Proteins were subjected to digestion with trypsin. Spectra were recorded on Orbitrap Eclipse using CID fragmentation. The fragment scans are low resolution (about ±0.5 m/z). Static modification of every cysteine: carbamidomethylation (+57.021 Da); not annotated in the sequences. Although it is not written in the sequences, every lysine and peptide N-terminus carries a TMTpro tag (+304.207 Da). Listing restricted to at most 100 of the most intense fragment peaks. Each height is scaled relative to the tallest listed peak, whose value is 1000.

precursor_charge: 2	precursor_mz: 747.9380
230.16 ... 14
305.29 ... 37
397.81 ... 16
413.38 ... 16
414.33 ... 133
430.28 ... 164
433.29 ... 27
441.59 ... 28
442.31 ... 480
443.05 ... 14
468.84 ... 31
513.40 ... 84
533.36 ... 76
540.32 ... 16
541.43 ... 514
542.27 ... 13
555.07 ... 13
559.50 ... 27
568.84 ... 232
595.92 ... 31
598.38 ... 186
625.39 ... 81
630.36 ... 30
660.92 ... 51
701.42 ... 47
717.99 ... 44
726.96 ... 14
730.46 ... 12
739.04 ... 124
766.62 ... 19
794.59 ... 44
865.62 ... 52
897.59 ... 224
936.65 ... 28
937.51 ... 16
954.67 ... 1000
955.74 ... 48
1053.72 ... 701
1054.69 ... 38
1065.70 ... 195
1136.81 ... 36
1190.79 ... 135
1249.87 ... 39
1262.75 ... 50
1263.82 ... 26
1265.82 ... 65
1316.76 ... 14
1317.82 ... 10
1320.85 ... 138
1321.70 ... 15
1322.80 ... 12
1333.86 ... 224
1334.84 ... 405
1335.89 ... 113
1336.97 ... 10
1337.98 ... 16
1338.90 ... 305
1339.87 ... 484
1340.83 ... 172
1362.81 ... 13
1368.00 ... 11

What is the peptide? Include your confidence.
- HVGPVAAEALAR: very strong, 99%

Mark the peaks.
- 954.67: y10
- 1053.72: y11
- 541.43: b2
- 442.31: b1
- 568.84: b9^2+
- 897.59: y9
- 1065.70: b8
- 598.38: b3
- 430.28: y4
- 1320.85: b11
- 414.33: a1
- 739.04: parent-H2O^2+
- 513.40: a2
- 625.39: b10^2+
- 533.36: b8^2+
- 865.62: b6
- 660.92: b11^2+
- 955.74: y10 isotope
- 701.42: y7
- 794.59: b5
- 1249.87: b10
- 1054.69: y11 isotope
- 1136.81: b9
- 630.36: y6
- 559.50: y5
- 1321.70: b11 isotope
- 542.27: b2 isotope

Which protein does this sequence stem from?
DNA ligase (ligA, A0A5P2DNZ0), residues 563 to 574.

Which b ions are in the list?
b1, b2, b3, b5, b6, b8, b9, b10 and b11.

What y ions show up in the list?
y4, y5, y6, y7, y9, y10 and y11.